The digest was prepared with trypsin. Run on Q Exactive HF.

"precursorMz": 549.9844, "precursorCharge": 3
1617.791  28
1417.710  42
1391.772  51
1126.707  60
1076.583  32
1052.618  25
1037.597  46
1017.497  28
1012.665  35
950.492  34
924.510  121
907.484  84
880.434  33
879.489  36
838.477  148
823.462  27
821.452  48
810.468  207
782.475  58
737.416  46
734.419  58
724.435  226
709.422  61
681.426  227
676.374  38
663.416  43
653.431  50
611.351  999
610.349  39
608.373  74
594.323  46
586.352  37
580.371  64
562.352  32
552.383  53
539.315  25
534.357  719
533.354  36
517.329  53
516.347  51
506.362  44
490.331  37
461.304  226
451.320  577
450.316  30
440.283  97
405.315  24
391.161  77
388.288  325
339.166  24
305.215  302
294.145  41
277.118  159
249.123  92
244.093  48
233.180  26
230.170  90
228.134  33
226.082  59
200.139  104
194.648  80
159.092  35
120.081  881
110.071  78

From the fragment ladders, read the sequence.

The precursor sits at m/z 549.9844 with charge 3+, so the neutral mass is 1646.931 Da.

Starting from water plus a proton (19.018), the y series reads from the C-terminus:
y1 451.320: +432.302 = K(+304.21)
y2 611.351: +160.031 = C(+57.02)
y3 724.435: +113.084 = L/I
y4 838.477: +114.042 = N
Final y -> MH+: 809.46 = an unresolved gap

b series, read from the N-terminus, beginning at a proton (1.007):
b2 534.357: +533.350 = possibly K(+304.21) + T
b3 681.426: +147.069 = F
b4 810.468: +129.042 = E
b5 924.510: +114.042 = N
b6 1037.597: +113.087 = L/I
Step from the final b ion to the whole peptide (MH+ - H2O): 592.33 = possibly C(+57.02) + K(+304.21)

These steps get as far as {533.350}FENLC[+57.0215]K[+304.2071], leaving the gaps open. Each L may be isoleucine.

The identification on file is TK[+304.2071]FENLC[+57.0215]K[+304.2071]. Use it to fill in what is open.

- TK[+304.2071]: calculated 533.350, observed 533.350
Peptide mass: 1646.931 Da (calculated).

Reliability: very strong
Ion assignments:
* 120.081 = F immonium
* 200.139 = internal NL-28
* 226.082 = internal EN-18
* 228.134 = internal NL
* 244.093 = internal EN
* 249.123 = internal FE-28
* 277.118 = internal FE
* 305.215 = cleaved tag
* 391.161 = internal FEN
* 451.320 = y1
* 506.362 = a2
* 516.347 = b2-18
* 517.329 = b2-17
* 534.357 = b2
* 594.323 = y2-17
* 611.351 = y2
* 653.431 = a3
* 663.416 = b3-18
* 681.426 = b3
* 709.422 = internal K[+304.2071]FE
* 724.435 = y3
* 782.475 = a4
* 810.468 = b4
* 821.452 = y4-17
* 823.462 = internal K[+304.2071]FEN
* 838.477 = y4
* 907.484 = b5-17
* 924.510 = b5
* 950.492 = y5-17
* 1037.597 = b6